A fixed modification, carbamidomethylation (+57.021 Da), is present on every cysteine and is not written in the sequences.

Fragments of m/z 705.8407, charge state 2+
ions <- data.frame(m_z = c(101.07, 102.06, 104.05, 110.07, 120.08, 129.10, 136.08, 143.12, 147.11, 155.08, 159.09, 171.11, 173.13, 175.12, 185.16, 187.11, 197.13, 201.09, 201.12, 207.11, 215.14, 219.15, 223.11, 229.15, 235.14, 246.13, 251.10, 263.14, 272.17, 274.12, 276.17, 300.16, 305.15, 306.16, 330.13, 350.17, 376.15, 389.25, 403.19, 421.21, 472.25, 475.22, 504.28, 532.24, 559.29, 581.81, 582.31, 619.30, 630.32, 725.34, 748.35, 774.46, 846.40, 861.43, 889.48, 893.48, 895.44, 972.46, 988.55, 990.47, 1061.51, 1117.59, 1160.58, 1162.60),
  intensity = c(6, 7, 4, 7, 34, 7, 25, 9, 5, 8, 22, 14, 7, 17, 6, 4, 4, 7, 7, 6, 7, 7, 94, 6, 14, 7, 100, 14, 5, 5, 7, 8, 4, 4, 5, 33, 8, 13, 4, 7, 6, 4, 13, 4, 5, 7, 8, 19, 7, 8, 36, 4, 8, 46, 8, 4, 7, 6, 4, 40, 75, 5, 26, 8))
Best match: SYVAELEDDLTR, probability 0.99
Modifications: none
Bonds covered: 10 of 11
Protein match: Ankyrin repeat protein 1 (GL50803_00103807, A8B619)
Position in protein: 383-394
Precursor neutral mass: 1409.667 Da
Stretches of unproven order: S1-Y2
Peaks accounted for:
| m/z | ion |
|---|---|
| 175.12 | y1 |
| 276.17 | y2 |
| 389.25 | y3 |
| 504.28 | y4 |
| 619.30 | y5 |
| 748.35 | y6 |
| 861.43 | y7 |
| 990.47 | y8 |
| 1061.51 | y9 |
| 1160.58 | y10 |
| 251.10 | b2 |
| 350.17 | b3 |
| 421.21 | b4 |
| 972.46 | y8-H2O |
| 532.24 | b5-H2O |
| 223.11 | a2 |
| 143.12 | int VA-CO |
| 171.11 | int VA |
| 197.13 | int LT-H2O |
| 201.09 | int AE |
| 215.14 | int LT |
| 235.14 | int YV-CO |
| 263.14 | int YV |
| 300.16 | int VAE |
| 102.06 | immonium E |
| 136.08 | immonium Y |

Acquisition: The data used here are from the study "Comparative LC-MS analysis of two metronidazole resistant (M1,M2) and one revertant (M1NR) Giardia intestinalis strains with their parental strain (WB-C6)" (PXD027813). Organism of origin: Giardia lamblia ATCC 50803. Conditions of this sample: material: trophozoite cells; medium: TYI-S-33; strain: WB-C6; genotype: parental, metronidazole sensitive. enzyme=trypsin. MS2 spectra: HCD, acquired on Q Exactive Plus.